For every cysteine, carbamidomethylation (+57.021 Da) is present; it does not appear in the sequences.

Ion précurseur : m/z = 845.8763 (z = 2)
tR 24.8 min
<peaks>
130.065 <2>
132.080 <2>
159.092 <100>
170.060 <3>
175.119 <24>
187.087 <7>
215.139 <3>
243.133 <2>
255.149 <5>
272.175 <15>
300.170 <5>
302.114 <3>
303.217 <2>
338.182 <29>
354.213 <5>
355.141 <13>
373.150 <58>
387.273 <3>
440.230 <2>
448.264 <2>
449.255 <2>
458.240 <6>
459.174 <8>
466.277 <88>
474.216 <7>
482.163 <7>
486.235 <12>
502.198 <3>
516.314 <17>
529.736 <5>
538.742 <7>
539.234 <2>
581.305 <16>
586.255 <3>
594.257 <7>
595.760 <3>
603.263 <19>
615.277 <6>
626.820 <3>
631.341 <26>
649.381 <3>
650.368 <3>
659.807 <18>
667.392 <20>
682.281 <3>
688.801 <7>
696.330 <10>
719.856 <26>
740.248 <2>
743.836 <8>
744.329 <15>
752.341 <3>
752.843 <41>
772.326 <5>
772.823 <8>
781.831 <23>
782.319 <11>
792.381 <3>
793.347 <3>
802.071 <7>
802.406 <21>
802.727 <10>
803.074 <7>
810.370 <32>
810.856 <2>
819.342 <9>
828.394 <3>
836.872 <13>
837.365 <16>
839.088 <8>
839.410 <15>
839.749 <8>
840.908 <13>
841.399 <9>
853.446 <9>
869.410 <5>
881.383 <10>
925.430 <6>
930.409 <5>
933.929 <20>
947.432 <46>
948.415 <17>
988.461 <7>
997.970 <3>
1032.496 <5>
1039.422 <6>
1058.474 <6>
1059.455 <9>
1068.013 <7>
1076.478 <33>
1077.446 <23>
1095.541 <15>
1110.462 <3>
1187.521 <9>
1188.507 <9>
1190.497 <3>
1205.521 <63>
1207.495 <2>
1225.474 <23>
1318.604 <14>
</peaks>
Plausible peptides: {"ADWIEEHNDDYRK": 0.99}
Modified residues: none
Elemental formula: C73H103N21O26
Theoretical neutral mass: 1689.7383 Da
Share of listed intensity explained: 60%
Backbone bonds with an ion: 11 of 12
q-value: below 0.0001
Residues the ladder does not order: A1-D2
Annotated peaks:
159.092 immonium W
215.139 int IE-28
243.133 int IE
272.175 int WI-28
300.170 int WI
302.114 int DW
303.217 y2
355.141 b3-18
373.150 b3
448.264 y3-18
449.255 y3-17
458.240 a4
466.277 y3
474.216 y7^2
482.163 int HNDD
486.235 b4
529.736 y8-18^2
538.742 y8^2
581.305 y4
594.257 y9-18^2
603.263 y9^2
615.277 b5
659.807 y10^2
696.330 y5
743.836 y11-18^2
744.329 b6
752.843 y11^2
772.823 b12^2
793.347 y6-17
810.370 y6
836.872 precursor-18^2
837.365 precursor-17^2
881.383 b7
930.409 y7-17
947.432 y7
1058.474 y8-18
1059.455 y8-17
1076.478 y8
1187.521 y9-18
1205.521 y9
1225.474 b10
1318.604 y10

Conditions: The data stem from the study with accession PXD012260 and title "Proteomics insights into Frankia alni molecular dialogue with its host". Taxon: Frankia alni ACN14a. Sample details: strain: ACN14a. Protease: trypsin. Spectrometer: Q Exactive.